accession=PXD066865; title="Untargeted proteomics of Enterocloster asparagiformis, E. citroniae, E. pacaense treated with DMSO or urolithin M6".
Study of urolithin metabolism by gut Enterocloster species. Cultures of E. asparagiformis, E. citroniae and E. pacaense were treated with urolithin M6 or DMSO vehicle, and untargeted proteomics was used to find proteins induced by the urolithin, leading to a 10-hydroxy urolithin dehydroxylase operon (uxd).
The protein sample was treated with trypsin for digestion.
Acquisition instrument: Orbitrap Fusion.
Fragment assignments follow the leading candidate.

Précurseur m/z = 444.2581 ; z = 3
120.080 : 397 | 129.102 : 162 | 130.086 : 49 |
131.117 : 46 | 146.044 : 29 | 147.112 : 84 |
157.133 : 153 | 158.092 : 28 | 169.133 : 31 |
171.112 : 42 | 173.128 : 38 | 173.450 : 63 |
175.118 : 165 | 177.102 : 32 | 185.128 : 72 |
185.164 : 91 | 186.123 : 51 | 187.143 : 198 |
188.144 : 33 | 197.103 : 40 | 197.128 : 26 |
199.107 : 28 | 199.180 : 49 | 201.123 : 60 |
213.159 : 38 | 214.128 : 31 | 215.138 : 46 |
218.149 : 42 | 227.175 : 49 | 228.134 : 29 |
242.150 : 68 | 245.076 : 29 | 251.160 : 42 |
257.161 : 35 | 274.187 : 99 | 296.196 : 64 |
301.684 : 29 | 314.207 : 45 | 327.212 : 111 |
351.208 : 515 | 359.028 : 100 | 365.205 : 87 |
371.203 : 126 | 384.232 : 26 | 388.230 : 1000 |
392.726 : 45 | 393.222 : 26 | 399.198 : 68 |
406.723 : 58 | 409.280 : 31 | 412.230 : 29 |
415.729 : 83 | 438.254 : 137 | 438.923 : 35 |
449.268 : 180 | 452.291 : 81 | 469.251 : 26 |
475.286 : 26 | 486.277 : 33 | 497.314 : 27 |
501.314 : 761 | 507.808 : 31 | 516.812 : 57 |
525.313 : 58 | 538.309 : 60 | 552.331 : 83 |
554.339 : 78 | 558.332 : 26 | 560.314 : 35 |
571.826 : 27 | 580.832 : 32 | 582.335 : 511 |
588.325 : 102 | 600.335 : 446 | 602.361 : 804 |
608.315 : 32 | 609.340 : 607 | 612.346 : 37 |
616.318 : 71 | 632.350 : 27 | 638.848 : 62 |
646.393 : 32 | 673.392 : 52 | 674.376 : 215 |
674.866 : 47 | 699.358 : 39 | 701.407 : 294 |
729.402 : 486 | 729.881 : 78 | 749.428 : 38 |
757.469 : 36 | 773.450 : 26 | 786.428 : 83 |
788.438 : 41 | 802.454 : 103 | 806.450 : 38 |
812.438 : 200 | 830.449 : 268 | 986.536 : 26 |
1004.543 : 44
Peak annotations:
immonium F	120.08
y1-NH3	158.09
b2	171.11
y1	175.12
internal-TI-CO	187.14
internal-TI-H2O	197.13
internal-PT	199.11
internal-GR	214.13
internal-TI	215.14
internal-IN	228.13
y4++	251.16
y2-NH3	257.16
y2	274.19
y5++	301.68
b3	327.21
b7++	365.21
y3-NH3	371.20
y3	388.23
b8-H2O++	406.72
internal-GRPT	412.23
b8++	415.73
prec-H2O+++	438.25
y4	501.31
b5	525.31
a6	554.34
y10-H2O++	571.83
y10++	580.83
b6	582.34
y11-H2O++	600.34
y5	602.36
y11++	609.34
a7	701.41
b7	729.40
y6	749.43
y7-H2O	788.44
a8	802.45
y7	806.45
b8-H2O	812.44
b8	830.45
y9-H2O	986.54
y9	1004.54
Peptide call: LGRPTGFTINVR [almost certain, 99%]
Modifications: none
Formula: C59H99N19O16
Calculated monoisotopic mass: 1329.7517 Da
Precursor error: +0.6 ppm
Matched intensity: 67%
Backbone bonds with an ion: 10 of 11
Taxon: Enterocloster hominis
Stretches of unproven order: P4-T5